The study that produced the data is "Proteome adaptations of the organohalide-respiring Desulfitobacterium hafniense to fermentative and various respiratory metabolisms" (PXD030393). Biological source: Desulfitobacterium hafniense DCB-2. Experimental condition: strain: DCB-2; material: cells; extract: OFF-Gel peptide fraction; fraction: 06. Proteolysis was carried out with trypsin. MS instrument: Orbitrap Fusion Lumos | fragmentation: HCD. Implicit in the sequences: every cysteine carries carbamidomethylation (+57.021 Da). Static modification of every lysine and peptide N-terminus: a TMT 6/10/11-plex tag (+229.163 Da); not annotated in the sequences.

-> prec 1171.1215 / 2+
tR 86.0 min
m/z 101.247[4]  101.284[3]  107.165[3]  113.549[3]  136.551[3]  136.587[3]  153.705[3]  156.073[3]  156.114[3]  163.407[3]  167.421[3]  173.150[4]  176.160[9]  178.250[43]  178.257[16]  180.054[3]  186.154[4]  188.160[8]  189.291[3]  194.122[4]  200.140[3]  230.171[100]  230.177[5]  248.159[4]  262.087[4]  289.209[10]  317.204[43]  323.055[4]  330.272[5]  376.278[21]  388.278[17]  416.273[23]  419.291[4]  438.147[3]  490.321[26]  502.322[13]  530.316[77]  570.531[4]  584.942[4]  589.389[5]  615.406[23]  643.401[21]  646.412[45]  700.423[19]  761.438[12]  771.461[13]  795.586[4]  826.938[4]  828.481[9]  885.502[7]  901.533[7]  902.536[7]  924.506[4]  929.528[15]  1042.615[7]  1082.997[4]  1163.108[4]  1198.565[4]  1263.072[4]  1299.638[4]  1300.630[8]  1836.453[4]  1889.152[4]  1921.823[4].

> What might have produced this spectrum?
1) SVNIGAGTITCNYDGVNK | 0.99

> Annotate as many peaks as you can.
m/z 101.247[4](?)  101.284[3](?)  107.165[3](?)  113.549[3](?)  136.551[3](?)  136.587[3](?)  153.705[3](?)  156.073[3](?)  156.114[3](?)  163.407[3](?)  167.421[3](?)  173.150[4](?)  176.160[9](?)  178.250[43](?)  178.257[16](?)  180.054[3](?)  186.154[4](?)  188.160[8](?)  189.291[3](?)  194.122[4](?)  200.140[3](?)  230.171[100](intact tag)  230.177[5](?)  248.159[4](?)  262.087[4](internal TC)  289.209[10](a1)  317.204[43](b1)  323.055[4](?)  330.272[5](?)  376.278[21](y1)  388.278[17](a2)  416.273[23](b2)  419.291[4](?)  438.147[3](internal CNY)  490.321[26](y2)  502.322[13](a3)  530.316[77](b3)  570.531[4](?)  584.942[4](?)  589.389[5](y3)  615.406[23](a4)  643.401[21](b4)  646.412[45](y4)  700.423[19](b5)  761.438[12](y5)  771.461[13](b6)  795.586[4](?)  826.938[4](?)  828.481[9](b7)  885.502[7](?)  901.533[7](a8)  902.536[7](a8 M+1)  924.506[4](y6)  929.528[15](b8)  1042.615[7](b9)  1082.997[4](?)  1163.108[4](?)  1198.565[4](?)  1263.072[4](?)  1299.638[4](y9)  1300.630[8](?)  1836.453[4](?)  1889.152[4](?)  1921.823[4](?).

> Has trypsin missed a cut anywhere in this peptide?
There are none.